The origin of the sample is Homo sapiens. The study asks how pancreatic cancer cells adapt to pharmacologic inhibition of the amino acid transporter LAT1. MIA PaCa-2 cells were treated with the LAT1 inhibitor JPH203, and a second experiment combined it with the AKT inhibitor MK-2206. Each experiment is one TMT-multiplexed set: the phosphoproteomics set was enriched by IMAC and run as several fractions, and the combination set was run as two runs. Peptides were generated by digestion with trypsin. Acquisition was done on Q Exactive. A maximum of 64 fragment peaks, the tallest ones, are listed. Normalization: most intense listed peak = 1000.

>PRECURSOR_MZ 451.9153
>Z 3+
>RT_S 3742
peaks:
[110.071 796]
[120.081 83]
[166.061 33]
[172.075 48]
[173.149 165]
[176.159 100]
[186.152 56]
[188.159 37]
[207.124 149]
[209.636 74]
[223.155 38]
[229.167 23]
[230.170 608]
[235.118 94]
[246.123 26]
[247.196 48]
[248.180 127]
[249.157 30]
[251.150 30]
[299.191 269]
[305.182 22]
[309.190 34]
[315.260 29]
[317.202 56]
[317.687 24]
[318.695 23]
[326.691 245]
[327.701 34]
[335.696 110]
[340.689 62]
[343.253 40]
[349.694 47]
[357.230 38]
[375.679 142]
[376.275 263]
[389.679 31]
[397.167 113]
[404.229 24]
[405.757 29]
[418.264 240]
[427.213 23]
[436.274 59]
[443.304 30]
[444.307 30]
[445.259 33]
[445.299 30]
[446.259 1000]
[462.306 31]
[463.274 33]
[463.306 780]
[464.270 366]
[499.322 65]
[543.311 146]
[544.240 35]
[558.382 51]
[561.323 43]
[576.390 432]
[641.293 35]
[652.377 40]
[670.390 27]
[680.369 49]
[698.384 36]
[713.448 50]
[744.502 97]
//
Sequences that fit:
1) (tmt)-S(ph)FPHLSK(tmt) - 90%
2) (tmt)-S(ph)FPHISK(tmt) - 10%
Mass alone cannot separate the I and L versions.
Molecular formula: C54[13C]8H99N12[15N]2O17P; Intensity explained: 62%; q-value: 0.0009
What each peak is for the first candidate: 446.259 (b(2)-H3PO4), 110.071 (immonium H), 463.306 (y(2)), 230.170 (cleaved tag), 576.390 (y(3)), 376.275 (y(1)), 207.124 (int PH-CO), 543.311 (b(3)-H3PO4), 397.167 (b(1)), 235.118 (int PH), 120.081 (immonium F), 340.689 (b(4)-H3PO4^2+), 558.382 (y(3)-H2O), 713.448 (y(4)), 680.369 (b(4)-H3PO4), 357.230 (y(4)^2+), 223.155 (y(2)-H2O^2+), 544.240 (b(2)), 641.293 (b(3)), 389.679 (b(4)^2+), 445.299 (y(2)-H2O), 251.150 (int HL), 405.757 (y(5)^2+)